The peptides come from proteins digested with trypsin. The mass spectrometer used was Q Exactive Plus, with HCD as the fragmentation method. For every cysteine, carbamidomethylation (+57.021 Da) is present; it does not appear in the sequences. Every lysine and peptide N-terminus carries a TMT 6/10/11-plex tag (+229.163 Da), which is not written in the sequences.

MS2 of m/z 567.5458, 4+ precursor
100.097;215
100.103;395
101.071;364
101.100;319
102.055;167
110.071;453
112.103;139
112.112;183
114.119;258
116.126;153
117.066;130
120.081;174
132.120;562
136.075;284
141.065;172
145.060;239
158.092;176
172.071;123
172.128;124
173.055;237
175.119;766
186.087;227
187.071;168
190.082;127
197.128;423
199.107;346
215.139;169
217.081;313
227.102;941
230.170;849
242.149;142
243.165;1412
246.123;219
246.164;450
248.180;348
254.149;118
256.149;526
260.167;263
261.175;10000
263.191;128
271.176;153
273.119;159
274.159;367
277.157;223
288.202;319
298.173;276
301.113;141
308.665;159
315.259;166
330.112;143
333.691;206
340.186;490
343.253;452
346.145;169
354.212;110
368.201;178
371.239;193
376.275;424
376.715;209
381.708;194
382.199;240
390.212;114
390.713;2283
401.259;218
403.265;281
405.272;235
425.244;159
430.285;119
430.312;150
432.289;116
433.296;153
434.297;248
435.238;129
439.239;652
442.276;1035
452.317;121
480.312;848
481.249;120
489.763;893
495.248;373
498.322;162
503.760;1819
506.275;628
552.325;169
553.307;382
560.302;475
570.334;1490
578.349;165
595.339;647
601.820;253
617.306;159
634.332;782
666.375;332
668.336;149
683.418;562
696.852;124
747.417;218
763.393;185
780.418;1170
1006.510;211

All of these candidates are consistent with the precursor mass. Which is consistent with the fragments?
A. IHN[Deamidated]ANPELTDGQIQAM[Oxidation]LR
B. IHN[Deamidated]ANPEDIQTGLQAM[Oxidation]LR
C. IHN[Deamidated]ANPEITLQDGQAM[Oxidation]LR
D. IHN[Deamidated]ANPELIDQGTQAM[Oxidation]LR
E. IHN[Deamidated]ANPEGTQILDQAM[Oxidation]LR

A fits best.

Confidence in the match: confident, 99%
Peak labels:
b5++ 390.713
b7++ 503.760
y5-CH4SO 570.334
b5 780.418
y4-CH4SO 442.276
intact tag 230.170
b2 480.312
y5 634.332
y1 175.119
b6++ 439.239
b3 595.339
y4 506.275
y6-CH4SO 683.418
internal PEL 340.186
b8++ 560.302
immonium H 110.071
b1 343.253
b7-NH3++ 495.248
immonium Q 101.071
b4 666.375
y2 288.202
b3++ 298.173
b9-H2O++ 601.820
b5-NH3++ 382.199
y6 747.417
b7 1006.510
b4++ 333.691
b5-H2O++ 381.708
y3-CH4SO 371.239
b5-NH3 763.393
y1-NH3 158.092
immonium E 102.055
a1 315.259
y5-NH3 617.306
y2-NH3 271.176
b10++ 668.336
internal N[Deamidated]AN 301.113
y3 435.238
b11++ 696.852
a2 452.317